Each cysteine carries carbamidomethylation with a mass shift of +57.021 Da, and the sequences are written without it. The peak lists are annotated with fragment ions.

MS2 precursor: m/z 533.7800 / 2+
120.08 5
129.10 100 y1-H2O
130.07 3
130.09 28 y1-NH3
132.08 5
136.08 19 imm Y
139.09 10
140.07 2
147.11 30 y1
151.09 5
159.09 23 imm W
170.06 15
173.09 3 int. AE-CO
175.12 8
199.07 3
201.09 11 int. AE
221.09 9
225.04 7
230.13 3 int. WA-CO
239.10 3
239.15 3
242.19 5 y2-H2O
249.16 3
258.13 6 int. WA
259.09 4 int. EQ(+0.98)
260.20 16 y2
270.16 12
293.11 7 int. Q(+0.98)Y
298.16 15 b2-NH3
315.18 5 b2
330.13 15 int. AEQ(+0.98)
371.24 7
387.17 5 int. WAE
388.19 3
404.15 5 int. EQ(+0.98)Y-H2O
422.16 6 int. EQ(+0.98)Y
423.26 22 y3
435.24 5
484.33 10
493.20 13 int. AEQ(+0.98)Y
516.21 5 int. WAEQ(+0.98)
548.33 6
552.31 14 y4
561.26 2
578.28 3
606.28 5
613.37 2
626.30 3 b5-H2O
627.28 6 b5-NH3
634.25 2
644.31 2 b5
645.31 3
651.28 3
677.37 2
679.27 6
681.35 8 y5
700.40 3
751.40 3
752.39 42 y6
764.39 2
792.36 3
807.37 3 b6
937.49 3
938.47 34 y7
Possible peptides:
1) KWAEQ(+0.98)YLK (confidence 90%)
Molecular formula: C51H75N11O14 | Precursor mass error: -3.8 ppm | Explained intensity: 74% | Backbone bonds with an ion: 7 of 7 | Protein's organism: Homo sapiens | Order not shown by the fragments: none

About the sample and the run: The sample analysed here came from Homo sapiens. The digestion used trypsin. Acquired with HCD fragmentation.